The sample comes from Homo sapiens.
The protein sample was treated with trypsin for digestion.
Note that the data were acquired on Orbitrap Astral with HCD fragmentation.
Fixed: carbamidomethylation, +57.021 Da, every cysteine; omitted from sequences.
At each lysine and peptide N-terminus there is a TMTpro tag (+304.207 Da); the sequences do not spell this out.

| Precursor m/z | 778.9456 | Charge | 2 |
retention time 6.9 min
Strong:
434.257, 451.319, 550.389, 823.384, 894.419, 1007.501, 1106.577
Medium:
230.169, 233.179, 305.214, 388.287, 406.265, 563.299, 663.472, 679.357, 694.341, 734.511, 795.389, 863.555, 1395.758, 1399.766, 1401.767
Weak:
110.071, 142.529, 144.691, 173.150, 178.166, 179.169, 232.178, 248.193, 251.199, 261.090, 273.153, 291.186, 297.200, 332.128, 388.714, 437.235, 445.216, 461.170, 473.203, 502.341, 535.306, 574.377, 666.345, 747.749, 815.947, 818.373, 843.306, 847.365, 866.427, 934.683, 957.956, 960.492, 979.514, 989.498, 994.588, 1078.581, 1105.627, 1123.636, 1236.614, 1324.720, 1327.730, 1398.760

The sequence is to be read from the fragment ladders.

The precursor, m/z 778.9456 with charge state 2+, has neutral mass 1555.877 Da.

Series: y; read from: C-terminus; start: water plus a proton (19.018):
y1 451.319: +432.301 = K(+304.21)
y2 550.389: +99.070 = V
y3 663.472: +113.083 = L/I
y4 734.511: +71.039 = A
y5 863.555: +129.044 = E
y6 994.588: +131.033 = M
y7 1123.636: +129.048 = E
Last y -> MH+ (whole peptide): 433.25 = E with the terminal +304.21

The b-ion series, read from the N-terminus, with a start of 1.007 (one proton):
b1 434.257: +433.250 = E with the terminal +304.21
b2 563.299: +129.042 = E
b3 694.341: +131.042 = M
b4 823.384: +129.043 = E
b5 894.419: +71.035 = A
b6 1007.501: +113.082 = L/I
b7 1106.577: +99.076 = V
From the last b ion up to MH+ less water: 432.30 = K(+304.21)

EEMEALVK is the matched peptide, and its calculated mass is 1555.878 Da. The masses do not tell L from I, so that choice is not read from the ladders.

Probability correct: 99%
Marked peaks: 261.090 -> internal EM | 305.214 -> cleaved tag | 332.128 -> internal MEA | 406.265 -> a1 | 434.257 -> b1 | 451.319 -> y1 | 461.170 -> internal EMEA | 535.306 -> a2 | 550.389 -> y2 | 563.299 -> b2 | 663.472 -> y3 | 666.345 -> a3 | 694.341 -> b3 | 734.511 -> y4 | 795.389 -> a4 | 823.384 -> b4 | 863.555 -> y5 | 866.427 -> a5 | 894.419 -> b5 | 979.514 -> a6 | 989.498 -> b6-H2O | 994.588 -> y6 | 1007.501 -> b6 | 1078.581 -> a7 | 1105.627 -> y7-H2O | 1106.577 -> b7 | 1123.636 -> y7